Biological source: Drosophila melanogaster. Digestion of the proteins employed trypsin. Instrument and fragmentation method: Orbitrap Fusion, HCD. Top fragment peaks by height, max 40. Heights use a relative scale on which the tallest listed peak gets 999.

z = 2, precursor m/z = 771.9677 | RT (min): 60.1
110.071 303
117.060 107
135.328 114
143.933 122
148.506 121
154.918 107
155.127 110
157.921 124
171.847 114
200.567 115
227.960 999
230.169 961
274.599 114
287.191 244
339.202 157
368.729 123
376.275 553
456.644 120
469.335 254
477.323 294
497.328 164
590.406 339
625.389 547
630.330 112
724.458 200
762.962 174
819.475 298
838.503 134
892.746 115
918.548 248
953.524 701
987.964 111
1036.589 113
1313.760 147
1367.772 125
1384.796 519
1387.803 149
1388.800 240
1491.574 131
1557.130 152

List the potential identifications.
[TMT6plex]-GPLQVNDITK[TMT6plex], probability 0.99

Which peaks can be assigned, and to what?
230.169 whole tag, 287.191 b1, 339.202 int(PLQ), 376.275 y1, 469.335 a3, 477.323 y2, 497.328 b3, 590.406 y3, 625.389 b4, 724.458 b5, 762.962 precursor-18^2+, 819.475 y5, 838.503 b6, 918.548 y6, 953.524 b7

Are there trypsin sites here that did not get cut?
The peptide contains none.

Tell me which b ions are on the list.
b1, b3, b4, b5, b6 and b7.

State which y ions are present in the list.
y1, y2, y3, y5 and y6.

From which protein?
Bent, isoform F (bt, D1YSG0), residues 3599 to 3608.